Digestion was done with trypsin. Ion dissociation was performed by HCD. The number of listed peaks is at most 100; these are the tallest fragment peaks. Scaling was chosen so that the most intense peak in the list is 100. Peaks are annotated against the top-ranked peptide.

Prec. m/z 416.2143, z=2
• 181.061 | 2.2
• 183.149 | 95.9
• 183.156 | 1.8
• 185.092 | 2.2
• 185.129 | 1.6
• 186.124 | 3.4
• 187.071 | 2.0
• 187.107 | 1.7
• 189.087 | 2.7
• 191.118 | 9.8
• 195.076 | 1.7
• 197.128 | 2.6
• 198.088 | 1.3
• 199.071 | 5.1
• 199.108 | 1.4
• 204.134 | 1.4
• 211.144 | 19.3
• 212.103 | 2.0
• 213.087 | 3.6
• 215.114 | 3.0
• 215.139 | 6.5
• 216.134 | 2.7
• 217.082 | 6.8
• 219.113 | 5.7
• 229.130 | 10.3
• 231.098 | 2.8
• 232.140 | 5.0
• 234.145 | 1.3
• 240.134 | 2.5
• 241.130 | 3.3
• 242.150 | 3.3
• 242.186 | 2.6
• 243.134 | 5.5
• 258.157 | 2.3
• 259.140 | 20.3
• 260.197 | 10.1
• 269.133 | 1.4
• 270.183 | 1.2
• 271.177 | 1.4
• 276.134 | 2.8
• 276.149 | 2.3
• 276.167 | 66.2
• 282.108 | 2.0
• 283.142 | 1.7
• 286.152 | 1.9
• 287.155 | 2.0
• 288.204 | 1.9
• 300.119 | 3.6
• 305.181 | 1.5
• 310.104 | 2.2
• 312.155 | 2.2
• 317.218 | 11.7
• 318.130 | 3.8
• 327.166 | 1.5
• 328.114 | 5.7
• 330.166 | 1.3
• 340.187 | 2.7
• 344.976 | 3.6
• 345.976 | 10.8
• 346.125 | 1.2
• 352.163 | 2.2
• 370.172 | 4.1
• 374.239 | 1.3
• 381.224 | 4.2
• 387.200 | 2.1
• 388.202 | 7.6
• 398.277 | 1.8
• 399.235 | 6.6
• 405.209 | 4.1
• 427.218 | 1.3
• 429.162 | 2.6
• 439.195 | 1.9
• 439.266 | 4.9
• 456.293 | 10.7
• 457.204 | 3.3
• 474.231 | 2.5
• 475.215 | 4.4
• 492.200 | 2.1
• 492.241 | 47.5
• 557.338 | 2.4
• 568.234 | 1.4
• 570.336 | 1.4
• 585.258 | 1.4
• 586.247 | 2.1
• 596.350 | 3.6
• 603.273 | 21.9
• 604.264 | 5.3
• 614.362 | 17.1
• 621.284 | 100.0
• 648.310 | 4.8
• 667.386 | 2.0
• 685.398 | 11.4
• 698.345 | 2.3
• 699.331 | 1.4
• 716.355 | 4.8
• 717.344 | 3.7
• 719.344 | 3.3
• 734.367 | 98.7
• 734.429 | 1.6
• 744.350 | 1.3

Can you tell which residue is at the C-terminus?
R, arginine.

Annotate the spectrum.
621.284: y5; 734.367: y6; 183.149: a2; 276.167: y2; 492.241: y4; 603.273: y5-H2O; 259.140: y2-NH3; 211.144: b2; 217.082: int(ES); 215.139: int(LE-CO); 328.114: int(ESE-H2O); 243.134: int(LE); 199.071: int(ES-H2O); 716.355: y6-H2O; 475.215: y4-NH3; 405.209: y3; 318.130: int(SET); 717.344: y6-NH3; 300.119: int(SET-H2O); 213.087: int(ET-H2O); 231.098: int(ET); 189.087: int(ES-CO); 340.187: b3; 474.231: y4-H2O; 258.157: y2-H2O; 312.155: int(LES-H2O); 387.200: y3-H2O; 330.166: int(LES); 427.218: b4; 346.125: int(ESE)

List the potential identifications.
PLESETR
Certainty: 99%